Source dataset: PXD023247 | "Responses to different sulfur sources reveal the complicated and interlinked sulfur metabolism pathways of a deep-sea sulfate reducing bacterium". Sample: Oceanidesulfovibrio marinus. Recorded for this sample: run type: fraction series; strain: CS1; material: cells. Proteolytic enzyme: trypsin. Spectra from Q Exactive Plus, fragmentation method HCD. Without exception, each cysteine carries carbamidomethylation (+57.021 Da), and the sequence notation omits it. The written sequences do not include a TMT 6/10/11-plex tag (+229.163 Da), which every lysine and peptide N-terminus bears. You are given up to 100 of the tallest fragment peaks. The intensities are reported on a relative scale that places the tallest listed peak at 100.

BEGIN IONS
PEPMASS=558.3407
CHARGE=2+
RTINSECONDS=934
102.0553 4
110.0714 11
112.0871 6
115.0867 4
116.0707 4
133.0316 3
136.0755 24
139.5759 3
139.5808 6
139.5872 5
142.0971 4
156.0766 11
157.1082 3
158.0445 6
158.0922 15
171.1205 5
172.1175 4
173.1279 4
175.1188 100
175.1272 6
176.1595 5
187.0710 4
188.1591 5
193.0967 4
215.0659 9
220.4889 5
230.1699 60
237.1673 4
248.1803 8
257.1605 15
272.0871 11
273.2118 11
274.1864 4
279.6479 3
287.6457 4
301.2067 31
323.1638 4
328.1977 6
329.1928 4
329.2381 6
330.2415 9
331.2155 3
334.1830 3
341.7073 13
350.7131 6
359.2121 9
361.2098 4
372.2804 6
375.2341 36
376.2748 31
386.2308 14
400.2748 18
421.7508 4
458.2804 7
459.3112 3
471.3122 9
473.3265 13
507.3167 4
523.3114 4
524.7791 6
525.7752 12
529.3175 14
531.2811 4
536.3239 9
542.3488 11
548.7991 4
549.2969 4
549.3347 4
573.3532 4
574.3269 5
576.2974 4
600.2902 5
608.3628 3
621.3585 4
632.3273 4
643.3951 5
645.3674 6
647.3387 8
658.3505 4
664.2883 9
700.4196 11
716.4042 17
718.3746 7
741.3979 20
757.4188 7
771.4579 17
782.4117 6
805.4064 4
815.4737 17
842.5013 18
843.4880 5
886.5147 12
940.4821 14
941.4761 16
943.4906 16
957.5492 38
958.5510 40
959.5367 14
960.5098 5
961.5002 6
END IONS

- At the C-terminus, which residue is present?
  R (arginine).

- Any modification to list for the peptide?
  No reportable modification.

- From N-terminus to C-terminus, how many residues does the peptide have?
  Length: 10 residues.

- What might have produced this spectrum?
  AVAATGAAVR [99%]

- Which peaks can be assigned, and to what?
  175.1188 (y1); 230.1699 (tag ion); 301.2067 (b1); 400.2748 (b2); 716.4042 (y8); 771.4579 (b7); 815.4737 (y9); 257.1605 (y2-NH3); 158.0922 (y1-NH3); 700.4196 (b6); 273.2118 (a1); 542.3488 (b4); 471.3122 (b3); 112.0871 (immonium R-NH3); 645.3674 (y7); 328.1977 (y3-NH3); 372.2804 (a2); 643.3951 (b5); 574.3269 (y6); 274.1864 (y2); 549.3347 (parent-H2O++); 157.1082 (y1-H2O)

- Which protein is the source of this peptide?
  (2Fe-2S)-binding protein (E8L03_10670, A0ABX6NFI6), residues 42 to 51; the same sequence is also encoded elsewhere (other genes: 1).

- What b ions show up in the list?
  b1, b2, b3, b4, b5, b6 and b7.